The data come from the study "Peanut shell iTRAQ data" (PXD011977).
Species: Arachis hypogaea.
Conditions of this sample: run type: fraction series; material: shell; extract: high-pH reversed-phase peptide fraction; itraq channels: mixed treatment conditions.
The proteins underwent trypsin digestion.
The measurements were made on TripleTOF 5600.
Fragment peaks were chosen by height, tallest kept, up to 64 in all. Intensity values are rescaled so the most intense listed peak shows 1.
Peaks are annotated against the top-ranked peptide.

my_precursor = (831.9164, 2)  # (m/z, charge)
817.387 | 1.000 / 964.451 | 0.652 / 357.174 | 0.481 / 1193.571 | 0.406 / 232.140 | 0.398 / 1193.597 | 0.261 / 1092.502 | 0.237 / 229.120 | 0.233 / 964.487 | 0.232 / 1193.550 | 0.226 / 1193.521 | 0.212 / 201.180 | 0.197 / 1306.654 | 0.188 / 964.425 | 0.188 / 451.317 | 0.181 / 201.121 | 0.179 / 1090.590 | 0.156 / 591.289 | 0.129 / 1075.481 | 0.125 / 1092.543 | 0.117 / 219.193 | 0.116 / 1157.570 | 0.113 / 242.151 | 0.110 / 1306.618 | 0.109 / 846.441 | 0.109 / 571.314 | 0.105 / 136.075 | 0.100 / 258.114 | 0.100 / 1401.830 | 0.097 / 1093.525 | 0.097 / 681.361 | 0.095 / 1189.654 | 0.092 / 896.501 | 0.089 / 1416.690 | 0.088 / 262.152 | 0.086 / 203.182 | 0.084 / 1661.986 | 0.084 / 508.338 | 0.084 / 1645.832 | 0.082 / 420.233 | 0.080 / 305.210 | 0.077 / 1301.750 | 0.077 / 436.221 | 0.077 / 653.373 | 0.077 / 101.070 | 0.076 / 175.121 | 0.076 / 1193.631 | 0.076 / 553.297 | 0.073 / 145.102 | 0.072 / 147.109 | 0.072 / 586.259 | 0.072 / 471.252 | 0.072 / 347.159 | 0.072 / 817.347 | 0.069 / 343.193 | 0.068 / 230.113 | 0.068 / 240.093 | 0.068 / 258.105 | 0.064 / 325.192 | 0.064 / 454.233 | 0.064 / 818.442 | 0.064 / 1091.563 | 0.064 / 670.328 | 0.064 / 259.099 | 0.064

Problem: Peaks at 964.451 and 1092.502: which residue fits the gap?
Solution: Gap 128.051: glutamine (Q), residue mass 128.059.

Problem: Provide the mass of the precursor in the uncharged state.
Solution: 1661.818 Da, which is the difference m/z − 1.00728 multiplied by 2.

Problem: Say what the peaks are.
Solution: 175.12 -> y1 +R | 232.14 -> y2 +G | 591.29 -> y5 +MLD | 817.39 -> y7 +PE | 964.45 -> y8 +F | 1092.50 -> y9 +Q | 1193.57 -> y10 +T | 1306.65 -> y11 +L | 229.12 -> b2 +VE | 357.17 -> b3 +Q | 571.31 -> b5 +LT | 846.44 -> b7 +QF | 1075.48 -> y9-NH3 | 1416.69 -> y12-H2O | 553.30 -> b5-H2O | 681.36 -> b6-H2O | 201.12 -> a2 | 818.44 -> a7 | 230.11 -> internal TQ | 242.15 -> internal QL | 586.26 -> internal PEMLD | 101.07 -> imm. Q

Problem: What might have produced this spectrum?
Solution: VEQLTQFPEMLDGR (secure, 99%)